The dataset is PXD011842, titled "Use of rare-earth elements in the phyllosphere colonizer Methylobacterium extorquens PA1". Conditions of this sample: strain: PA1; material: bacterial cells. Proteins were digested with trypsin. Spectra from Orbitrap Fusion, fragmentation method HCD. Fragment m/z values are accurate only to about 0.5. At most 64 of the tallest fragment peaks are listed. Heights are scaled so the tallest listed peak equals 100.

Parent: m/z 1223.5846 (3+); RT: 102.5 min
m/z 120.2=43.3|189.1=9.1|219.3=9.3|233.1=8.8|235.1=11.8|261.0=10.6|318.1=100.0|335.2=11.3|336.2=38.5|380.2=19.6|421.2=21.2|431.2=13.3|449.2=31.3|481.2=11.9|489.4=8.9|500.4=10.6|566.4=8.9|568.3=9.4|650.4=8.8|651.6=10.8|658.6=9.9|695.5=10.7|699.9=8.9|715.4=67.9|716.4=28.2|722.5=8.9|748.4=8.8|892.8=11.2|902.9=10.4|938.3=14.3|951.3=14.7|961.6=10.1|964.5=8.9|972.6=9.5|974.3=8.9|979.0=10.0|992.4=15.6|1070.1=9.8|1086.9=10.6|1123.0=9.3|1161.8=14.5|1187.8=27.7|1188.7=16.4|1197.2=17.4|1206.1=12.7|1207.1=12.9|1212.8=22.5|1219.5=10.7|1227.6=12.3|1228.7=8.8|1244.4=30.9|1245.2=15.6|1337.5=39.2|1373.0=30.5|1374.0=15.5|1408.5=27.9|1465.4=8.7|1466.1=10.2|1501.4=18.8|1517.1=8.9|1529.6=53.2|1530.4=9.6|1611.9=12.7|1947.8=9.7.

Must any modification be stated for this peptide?
No, there is none to report.

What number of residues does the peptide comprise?
32 amino acid residues.

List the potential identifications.
TSFLYGANAAWIEELQAAYARDPNSVDPEWQR, confident

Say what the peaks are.
| m/z | ion |
|---|---|
| 489.4 | y3 |
| 715.4 | y5 |
| 1227.6 | y10 |
| 938.3 | y16 2+ |
| 1123.0 | y19 2+ |
| 1187.8 | y20 2+ |
| 1244.4 | y21 2+ |
| 1337.5 | y22 2+ |
| 1373.0 | y23 2+ |
| 1408.5 | y24 2+ |
| 1465.4 | y25 2+ |
| 1529.6 | y27 2+ |
| 189.1 | b2 |
| 336.2 | b3 |
| 449.2 | b4 |
| 318.1 | b3-H2O |
| 431.2 | b4-H2O |
| 1212.8 | b22-H2O 2+ |
| 421.2 | a4 |
| 120.2 | imm. F |
| 716.4 | y5 M+1 |
| 1228.7 | y10 M+1 |